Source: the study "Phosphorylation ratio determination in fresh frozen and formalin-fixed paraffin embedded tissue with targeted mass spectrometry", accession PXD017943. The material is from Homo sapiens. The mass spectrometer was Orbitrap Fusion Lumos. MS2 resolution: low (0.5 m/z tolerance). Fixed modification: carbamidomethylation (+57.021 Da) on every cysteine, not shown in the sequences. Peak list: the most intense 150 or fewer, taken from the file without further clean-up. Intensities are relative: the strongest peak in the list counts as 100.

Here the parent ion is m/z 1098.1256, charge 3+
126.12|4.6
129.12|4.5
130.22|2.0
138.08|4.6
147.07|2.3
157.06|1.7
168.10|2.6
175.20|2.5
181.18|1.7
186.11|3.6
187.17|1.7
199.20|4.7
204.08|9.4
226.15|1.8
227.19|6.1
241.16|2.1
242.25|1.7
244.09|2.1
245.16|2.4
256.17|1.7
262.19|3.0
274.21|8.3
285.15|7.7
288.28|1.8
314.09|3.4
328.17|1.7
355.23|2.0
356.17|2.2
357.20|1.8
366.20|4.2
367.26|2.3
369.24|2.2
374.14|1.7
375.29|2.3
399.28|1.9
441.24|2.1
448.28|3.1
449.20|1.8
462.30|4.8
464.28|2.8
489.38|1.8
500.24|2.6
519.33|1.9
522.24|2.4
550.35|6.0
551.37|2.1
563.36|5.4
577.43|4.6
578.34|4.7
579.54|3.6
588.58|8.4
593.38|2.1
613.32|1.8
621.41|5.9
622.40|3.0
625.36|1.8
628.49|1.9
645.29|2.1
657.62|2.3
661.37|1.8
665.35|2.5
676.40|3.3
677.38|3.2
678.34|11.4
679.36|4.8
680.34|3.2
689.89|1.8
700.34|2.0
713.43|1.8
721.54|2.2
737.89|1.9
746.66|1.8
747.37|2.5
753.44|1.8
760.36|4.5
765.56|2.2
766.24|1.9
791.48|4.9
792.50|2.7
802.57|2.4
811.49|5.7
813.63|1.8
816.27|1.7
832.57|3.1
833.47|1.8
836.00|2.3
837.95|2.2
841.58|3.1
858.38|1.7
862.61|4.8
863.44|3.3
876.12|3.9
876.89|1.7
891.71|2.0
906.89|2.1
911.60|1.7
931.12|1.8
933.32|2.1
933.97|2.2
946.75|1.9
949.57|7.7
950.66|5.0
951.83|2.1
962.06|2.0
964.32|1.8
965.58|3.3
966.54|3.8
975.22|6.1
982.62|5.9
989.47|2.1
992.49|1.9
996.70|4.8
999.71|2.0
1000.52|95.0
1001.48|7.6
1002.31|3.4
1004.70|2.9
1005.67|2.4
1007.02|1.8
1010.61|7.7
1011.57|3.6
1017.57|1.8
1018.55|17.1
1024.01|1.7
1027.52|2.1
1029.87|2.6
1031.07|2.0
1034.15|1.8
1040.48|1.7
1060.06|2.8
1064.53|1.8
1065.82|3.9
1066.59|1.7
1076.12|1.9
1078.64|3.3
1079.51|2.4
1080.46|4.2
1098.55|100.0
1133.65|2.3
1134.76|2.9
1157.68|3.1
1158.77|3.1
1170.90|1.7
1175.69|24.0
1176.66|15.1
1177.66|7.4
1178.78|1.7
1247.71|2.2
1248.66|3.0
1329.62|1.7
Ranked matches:
  GARPPAAGPGGDEDEDEEDT[Phospho]APESALDTSLDK (confidence 99%)
Calculated monoisotopic mass: 3291.3576 Da
Intensity explained: 23%
From protein: Inverted formin-2 (INF2, Q27J81)
Residues: 1160-1191
Protein's organism: Homo sapiens
Neutral mass: 3291.355 Da
Fragment ions: 1175.69 [y11], 1176.66 [y11 isotope], 678.34 [y6], 588.58 [y11^2], 1010.61 [b21-H3PO4^2], 285.15 [b3], 949.57 [y9], 550.35 [b6], 621.41 [b7], 563.36 [y5], 950.66 [y9 isotope], 791.48 [y7], 679.36 [y6 isotope], 862.61 [y8], 1080.46 [y19^2], 1078.64 [y10], 863.44 [y8 isotope], 832.57 [b10], 262.19 [y2], 1248.66 [b14], 622.40 [b7 isotope], 792.50 [y7 isotope], 245.16 [y2-NH3], 1079.51 [y10 isotope], 1133.65 [b13], 375.29 [y3], 551.37 [b6 isotope], 833.47 [b10 isotope]